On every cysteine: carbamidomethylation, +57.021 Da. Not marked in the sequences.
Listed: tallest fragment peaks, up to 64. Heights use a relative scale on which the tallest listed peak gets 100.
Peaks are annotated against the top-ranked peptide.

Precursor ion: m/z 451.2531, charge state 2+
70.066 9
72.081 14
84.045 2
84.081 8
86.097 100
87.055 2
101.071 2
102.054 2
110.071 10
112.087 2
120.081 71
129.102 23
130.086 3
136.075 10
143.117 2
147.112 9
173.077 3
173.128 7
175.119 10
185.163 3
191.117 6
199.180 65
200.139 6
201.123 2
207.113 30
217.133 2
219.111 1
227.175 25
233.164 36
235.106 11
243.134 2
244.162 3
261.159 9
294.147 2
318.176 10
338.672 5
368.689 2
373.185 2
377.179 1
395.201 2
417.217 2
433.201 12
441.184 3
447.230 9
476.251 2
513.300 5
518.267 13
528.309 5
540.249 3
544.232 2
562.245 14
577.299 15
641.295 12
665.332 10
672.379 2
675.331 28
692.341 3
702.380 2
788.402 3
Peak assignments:
y_1	147.112
y_2	261.159
y_3	318.176
y_4	433.201
y_5	562.245
y_6	675.331
y_7	788.402
b_2	227.175
y_1-H2O	129.102
y_1-NH3	130.086
y_5-H2O	544.232
a_2	199.180
internal IE	243.134
imm(E-H2O)	84.045
imm(K-NH3)	84.081
imm(L/I)	86.097
imm(N)	87.055
imm(E)	102.054
Candidate: LLIEDGNK 99%
Modifications: none
Elemental formula: C39H68N10O14
Theoretical neutral mass: 900.4916 Da
Error: +0.0 ppm
Bonds covered: 7 of 7
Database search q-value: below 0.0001
Taxon: Nasonia vitripennis
Measured neutral mass: 900.492 Da
Residues whose order the peaks leave open: none

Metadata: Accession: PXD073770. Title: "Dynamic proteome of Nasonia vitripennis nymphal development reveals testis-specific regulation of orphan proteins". The sample was obtained from Nasonia vitripennis. For digestion, trypsin was used. Spectra were acquired on Q Exactive HF.